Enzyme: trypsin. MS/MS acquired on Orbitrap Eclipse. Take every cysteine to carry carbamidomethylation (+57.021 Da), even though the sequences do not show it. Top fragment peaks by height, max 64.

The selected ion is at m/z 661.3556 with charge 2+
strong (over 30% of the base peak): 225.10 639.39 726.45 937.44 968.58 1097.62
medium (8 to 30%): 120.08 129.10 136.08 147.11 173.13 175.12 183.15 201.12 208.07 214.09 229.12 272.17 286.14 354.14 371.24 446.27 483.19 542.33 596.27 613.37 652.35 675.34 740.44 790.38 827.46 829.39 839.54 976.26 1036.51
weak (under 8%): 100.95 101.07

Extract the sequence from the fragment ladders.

The 2+ precursor at m/z 661.3556 corresponds to a neutral mass of 1320.697 Da.

The y ions, taken from the C-terminus, build up from water plus a proton (19.018):
y1 175.12: +156.10 = R
y2 272.17: +97.05 = P
y3 371.24: +99.07 = V
y5 613.37: +242.13 = a mass that would fit E + L/I, or K + N
y6 726.45: +113.08 = L/I
y7 839.54: +113.09 = L/I
y8 968.58: +129.04 = E
y9 1097.62: +129.04 = E
Intact peptide (MH+) less the final y ion: 224.08 = a mass that would fit H + S

Start at 1.007 (a proton) and follow the b series from the N-terminus:
b2 225.10: +224.09 = a mass that would fit H + S
b3 354.14: +129.04 = E
b4 483.19: +129.05 = E
b5 596.27: +113.08 = L/I

Combined: {224.09}EELL{242.13}VPR. These steps give only the mass of each gap. L is written for L/I.

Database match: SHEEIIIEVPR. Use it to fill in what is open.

224.09 Da is SH, whose residues add up to 224.091.
242.13 Da is IE, whose residues add up to 242.127.
Peptide mass: 1320.704 Da (calculated).

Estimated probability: 0.90
Fragment matches: y1 (175.12) | b2 (225.10) | y2 (272.17) | b3 (354.14) | y3 (371.24) | b4 (483.19) | b5 (596.27) | y5 (613.37) | parent-18^2 (652.35) | y6 (726.45) | y7 (839.54) | y8 (968.58) | y9 (1097.62)